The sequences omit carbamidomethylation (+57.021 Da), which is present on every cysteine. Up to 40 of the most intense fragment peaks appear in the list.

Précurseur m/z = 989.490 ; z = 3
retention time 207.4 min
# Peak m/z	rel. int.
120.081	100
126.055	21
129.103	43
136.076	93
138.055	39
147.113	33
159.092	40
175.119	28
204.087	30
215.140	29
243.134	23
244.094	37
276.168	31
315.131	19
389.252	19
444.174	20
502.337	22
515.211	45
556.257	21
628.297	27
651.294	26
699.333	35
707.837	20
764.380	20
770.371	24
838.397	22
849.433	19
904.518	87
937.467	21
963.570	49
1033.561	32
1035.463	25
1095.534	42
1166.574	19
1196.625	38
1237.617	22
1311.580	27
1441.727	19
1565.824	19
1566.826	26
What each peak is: [(147.113, "y1"), (904.518, "y8"), (1033.561, "y9"), (1196.625, "y10"), (1441.727, "y13"), (243.134, "b2"), (1035.463, "b10"), (1311.580, "b12"), (129.103, "y1-H2O"), (215.140, "a2"), (244.094, "internal EGG"), (120.081, "imm(F)"), (136.076, "imm(Y)")]
Proposed peptide: IEGGDSSFLEFEITGSTYEPIGDVYLK
Confidence: 0.90
Modifications: none; Molecular formula: C135H200N28O47; Monoisotopic mass: 2965.4121 Da; Matched intensity: 45%; Backbone bonds with an ion: 8 of 26; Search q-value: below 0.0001; From protein: Calcium-transporting ATPase (100302733, C7AQP4); Protein positions: 372-398; Taxon: Bombyx mori; Order not shown by the fragments: I1-E2, G3-E10, F11-E12, I13-T14, G15-T17, P20-L26

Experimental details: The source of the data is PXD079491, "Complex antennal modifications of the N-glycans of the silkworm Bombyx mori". Taxon: Bombyx mori. Sample details: extract: HILIC glycopeptide enrichment, trypsin in-solution digest. Peptides were generated by digestion with trypsin. MS instrument: Q Exactive HF | fragmentation: HCD.